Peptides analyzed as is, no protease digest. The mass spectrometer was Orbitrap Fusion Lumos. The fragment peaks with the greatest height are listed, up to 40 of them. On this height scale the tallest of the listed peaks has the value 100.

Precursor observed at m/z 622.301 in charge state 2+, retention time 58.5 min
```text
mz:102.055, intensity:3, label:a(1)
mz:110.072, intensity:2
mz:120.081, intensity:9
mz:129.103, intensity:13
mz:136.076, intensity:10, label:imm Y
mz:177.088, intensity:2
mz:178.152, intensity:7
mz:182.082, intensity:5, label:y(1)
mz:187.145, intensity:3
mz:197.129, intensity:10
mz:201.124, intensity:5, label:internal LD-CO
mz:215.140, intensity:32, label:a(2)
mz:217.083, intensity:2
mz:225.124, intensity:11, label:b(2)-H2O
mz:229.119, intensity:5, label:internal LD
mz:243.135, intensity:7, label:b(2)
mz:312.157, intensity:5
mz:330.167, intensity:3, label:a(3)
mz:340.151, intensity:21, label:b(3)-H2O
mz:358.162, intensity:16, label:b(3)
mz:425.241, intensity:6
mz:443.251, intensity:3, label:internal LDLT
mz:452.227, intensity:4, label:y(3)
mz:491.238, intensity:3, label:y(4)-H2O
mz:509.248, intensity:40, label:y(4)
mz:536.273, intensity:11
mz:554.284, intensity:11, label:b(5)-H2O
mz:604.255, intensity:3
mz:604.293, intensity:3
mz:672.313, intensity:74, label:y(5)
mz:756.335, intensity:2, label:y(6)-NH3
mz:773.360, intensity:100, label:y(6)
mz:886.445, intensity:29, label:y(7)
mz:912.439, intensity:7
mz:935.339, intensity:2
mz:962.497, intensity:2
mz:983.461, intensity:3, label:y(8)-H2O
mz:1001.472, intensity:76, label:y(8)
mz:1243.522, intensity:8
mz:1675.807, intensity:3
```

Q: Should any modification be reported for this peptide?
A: No modifications to list.

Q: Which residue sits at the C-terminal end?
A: That is tyrosine (Y).

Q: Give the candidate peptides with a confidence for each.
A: ELDLTYGNRY
Confidence in the match: 99%

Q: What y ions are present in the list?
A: y1, y3, y4, y5, y6, y7 and y8.